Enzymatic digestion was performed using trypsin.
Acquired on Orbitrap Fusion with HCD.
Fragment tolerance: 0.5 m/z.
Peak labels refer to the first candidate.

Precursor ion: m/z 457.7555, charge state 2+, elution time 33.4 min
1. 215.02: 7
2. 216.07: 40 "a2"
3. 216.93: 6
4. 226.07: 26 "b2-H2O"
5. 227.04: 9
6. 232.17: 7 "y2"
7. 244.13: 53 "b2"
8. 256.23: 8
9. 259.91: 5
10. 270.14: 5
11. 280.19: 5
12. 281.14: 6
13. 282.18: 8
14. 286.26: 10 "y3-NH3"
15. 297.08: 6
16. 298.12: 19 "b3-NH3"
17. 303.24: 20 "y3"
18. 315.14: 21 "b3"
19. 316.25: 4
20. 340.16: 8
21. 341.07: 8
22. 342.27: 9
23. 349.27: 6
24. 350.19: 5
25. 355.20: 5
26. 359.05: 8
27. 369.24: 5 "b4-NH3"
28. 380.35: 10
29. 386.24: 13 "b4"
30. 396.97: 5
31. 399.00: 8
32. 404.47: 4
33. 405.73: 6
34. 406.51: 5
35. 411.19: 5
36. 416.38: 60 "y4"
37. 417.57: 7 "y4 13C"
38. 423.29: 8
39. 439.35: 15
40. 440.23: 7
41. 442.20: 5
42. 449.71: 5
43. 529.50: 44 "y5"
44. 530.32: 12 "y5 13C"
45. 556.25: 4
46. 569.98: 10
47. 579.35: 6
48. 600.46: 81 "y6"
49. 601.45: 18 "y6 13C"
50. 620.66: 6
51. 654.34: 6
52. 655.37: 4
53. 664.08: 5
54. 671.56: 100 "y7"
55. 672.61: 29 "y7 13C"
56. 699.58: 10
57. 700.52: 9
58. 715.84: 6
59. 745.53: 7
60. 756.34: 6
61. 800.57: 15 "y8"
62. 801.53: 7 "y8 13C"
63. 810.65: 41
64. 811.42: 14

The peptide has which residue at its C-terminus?
R (arginine).

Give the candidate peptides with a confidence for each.
NEAAILAGR, probability 0.99

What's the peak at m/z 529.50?
Ion: y5. m/z: 529.50. Corresponds to the last 5 residues (ILAGR), charge 1+.

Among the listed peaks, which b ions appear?
b2, b3 and b4.

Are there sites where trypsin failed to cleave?
Count: 0.